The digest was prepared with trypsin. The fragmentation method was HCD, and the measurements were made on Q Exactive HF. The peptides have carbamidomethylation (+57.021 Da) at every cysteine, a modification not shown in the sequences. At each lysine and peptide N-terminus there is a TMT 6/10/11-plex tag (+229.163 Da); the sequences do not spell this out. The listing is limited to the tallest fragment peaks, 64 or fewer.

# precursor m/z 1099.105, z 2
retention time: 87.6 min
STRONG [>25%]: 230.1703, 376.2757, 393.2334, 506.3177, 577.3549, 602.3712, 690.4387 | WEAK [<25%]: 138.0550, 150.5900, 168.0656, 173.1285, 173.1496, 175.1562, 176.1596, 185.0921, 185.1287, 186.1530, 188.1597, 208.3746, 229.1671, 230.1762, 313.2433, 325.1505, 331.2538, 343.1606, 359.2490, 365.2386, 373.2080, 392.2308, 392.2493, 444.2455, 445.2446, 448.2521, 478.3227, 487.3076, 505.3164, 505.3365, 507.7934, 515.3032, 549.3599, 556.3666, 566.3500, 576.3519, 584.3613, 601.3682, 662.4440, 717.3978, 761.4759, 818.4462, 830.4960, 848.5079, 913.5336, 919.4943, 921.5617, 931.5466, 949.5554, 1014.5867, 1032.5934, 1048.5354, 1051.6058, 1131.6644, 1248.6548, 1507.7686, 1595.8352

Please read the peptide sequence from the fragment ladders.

The precursor appears at m/z 1099.105 with charge 2+; its neutral mass is 2196.195 Da.

Reading from the C-terminal end, the y series starts at water plus a proton (19.018):
y1 376.2757: +357.2579 = K(+229.16)
y2 505.3164: +129.0407 = E
y3 602.3712: +97.0548 = P
y4 717.3978: +115.0266 = D
y5 818.4462: +101.0484 = T
y6 919.4943: +101.0481 = T
y7 1048.5354: +129.0411 = E
y9 1248.6548: +200.1194 = possibly L/I + S, or T + V
y? 1507.7686: +259.1138 = possibly C(+57.02) + V, or M + Q
From: last y ion; to: whole peptide (MH+); difference: 689.43 = a gap, not read here

We read the b series from the N-terminus, starting from a proton (1.007):
b1 393.2334: +392.2261 = Y with the terminal +229.16
b2 506.3177: +113.0843 = L/I
b3 577.3549: +71.0372 = A
b4 690.4387: +113.0838 = L/I
b5 761.4759: +71.0372 = A
b6 848.5079: +87.0320 = S
b7 949.5554: +101.0475 = T
b? 1595.8352: +646.2798 = a gap, not read here
(MH+ - H2O) less the final b ion: 583.36 = a gap, not read here

These singly charged ions give only part of the sequence: YLALAST<gap 200.1194>ETTDPEK. Leu and Ile weigh the same, so both are written L.

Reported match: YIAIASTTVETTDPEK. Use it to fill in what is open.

200.1194: TV, 200.116 by calculation
Calculated mass 2196.193 Da; observed 2196.195 Da.

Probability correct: 0.99
Peak labels: 185.13 = int IA; 230.17 = whole tag; 359.25 = y1-NH3; 365.24 = a1; 373.21 = int IAST; 376.28 = y1; 393.23 = b1; 478.32 = a2; 487.31 = y2-H2O; 505.32 = y2; 506.32 = b2; 549.36 = a3; 577.35 = b3; 584.36 = y3-H2O; 602.37 = y3; 662.44 = a4; 690.44 = b4; 717.40 = y4; 761.48 = b5; 818.45 = y5; 830.50 = b6-H2O; 848.51 = b6; 919.49 = y6; 921.56 = a7; 931.55 = b7-H2O; 949.56 = b7; 1032.59 = b8-H2O; 1048.54 = y7; 1131.66 = b9-H2O; 1248.65 = y9; 1507.77 = y12; 1595.84 = b13